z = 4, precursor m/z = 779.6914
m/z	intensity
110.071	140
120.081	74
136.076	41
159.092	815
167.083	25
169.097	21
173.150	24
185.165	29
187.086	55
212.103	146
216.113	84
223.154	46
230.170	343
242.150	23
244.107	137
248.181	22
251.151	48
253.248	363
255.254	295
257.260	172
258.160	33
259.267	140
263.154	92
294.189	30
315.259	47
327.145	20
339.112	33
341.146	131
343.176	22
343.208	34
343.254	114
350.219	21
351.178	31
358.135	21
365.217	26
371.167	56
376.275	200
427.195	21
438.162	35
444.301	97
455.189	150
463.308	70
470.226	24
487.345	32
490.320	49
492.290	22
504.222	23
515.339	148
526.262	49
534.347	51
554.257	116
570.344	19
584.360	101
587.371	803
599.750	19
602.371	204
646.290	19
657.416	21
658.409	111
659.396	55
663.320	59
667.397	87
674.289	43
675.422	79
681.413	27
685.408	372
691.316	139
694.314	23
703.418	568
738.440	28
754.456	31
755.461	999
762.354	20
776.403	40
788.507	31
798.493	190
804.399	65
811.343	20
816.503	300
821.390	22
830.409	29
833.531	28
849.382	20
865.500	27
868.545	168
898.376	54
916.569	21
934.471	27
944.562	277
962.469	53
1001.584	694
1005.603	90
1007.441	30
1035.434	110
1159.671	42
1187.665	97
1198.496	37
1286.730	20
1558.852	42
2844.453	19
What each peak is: 376.275 is y1, 490.320 is y2, 587.371 is y3, 294.189 is y3++, 658.409 is y4, 755.461 is y5, 868.545 is y6, 1005.603 is y7, 1558.852 is y12, 343.254 is b1, 444.301 is b2, 515.339 is b3, 602.371 is b4, 703.418 is b5, 816.503 is b6, 944.562 is b7, 1001.584 is b8, 1187.665 is b9, 1286.730 is b10, 570.344 is y3-NH3, 738.440 is y5-NH3, 584.360 is b4-H2O, 685.408 is b5-H2O, 798.493 is b6-H2O, 315.259 is a1, 487.345 is a3, 675.422 is a5, 788.507 is a6, 916.569 is a7, 1159.671 is a9, 169.097 is int AP, 212.103 is int PN, 216.113 is int GW-CO, 223.154 is int HL-CO, 242.150 is int IQ, 244.107 is int GW, 251.151 is int HL, 341.146 is int PNE, 343.176 is int GWV, 350.219 is int VHL, 351.178 is int NVH, 358.135 is int NEN, 455.189 is int PNEN, 554.257 is int PNENV, 691.316 is int PNENVH, 110.071 is H immonium, 159.092 is W immonium, 230.170 is whole tag
First choice: (+229.16)-ITASTIQGWVLSAPNENVHLPAPNK(+229.16)
Probability: 99%
Modified residues: a TMT 6/10/11-plex tag on the N-terminus and a TMT 6/10/11-plex tag on K25; Calculated monoisotopic mass: 3114.7232 Da; Bond coverage: 18 of 24; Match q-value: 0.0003; Observed mass: 3114.736 Da; Order not fixed by the main ion series: L11-A13, P14-V18

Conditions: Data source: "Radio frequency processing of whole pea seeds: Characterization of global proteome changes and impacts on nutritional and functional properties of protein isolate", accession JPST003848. organism=Lathyrus oleraceus subsp. oleraceus. Sample conditions: material: seed protein isolate. The protein sample was treated with trypsin for digestion. The data come from Q Exactive.